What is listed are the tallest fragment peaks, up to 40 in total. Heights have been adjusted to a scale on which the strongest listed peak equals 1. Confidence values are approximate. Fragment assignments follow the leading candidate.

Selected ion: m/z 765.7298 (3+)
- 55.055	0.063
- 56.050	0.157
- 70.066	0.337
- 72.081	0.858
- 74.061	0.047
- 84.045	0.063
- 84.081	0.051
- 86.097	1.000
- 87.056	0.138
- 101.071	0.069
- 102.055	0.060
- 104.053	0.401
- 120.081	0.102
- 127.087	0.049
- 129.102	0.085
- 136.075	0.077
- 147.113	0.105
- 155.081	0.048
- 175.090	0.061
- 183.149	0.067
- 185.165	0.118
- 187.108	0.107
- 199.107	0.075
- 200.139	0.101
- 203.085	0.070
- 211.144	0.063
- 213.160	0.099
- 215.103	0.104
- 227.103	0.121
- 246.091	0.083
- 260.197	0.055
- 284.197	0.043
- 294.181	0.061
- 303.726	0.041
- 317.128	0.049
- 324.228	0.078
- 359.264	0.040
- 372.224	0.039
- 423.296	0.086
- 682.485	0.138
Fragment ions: 70.066 Imm-P, 72.081 Imm-V, 74.061 y1^2+, 84.045 Imm-E-18, 84.081 Imm-K-17, 86.097 Imm-L/I, 87.056 Imm-N, 102.055 a1, 104.053 Imm-M, 129.102 y1-18, 147.113 y1, 175.090 internal-AM-28, 183.149 internal-PI-28, 185.165 internal-LV-28, 199.107 internal-PE-28, 203.085 internal-AM, 211.144 internal-PI, 213.160 internal-LV, 227.103 internal-PE, 246.091 internal-MN, 260.197 y2, 284.197 internal-ALV, 317.128 internal-AMN, 324.228 internal-PIL, 359.264 y3, 423.296 internal-PILV, 682.485 y6
Leading candidate: EDNNWEALVAMNPEPILVLK
P(correct): 60%
Observed mass: 2294.168 Da

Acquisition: The sample derives from Fructobacillus tropaeoli. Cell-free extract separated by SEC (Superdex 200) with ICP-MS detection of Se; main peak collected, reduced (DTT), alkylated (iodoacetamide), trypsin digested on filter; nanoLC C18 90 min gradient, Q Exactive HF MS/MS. Sample details: strain: CRL 2034; material: cell-free extract; medium: MRSf; time: 24 h growth; extract: size-exclusion chromatography selenium peak fraction, trypsin digest. Proteins were proteolysed with trypsin. Tandem mass spectra were obtained on Q Exactive HF by means of HCD fragmentation.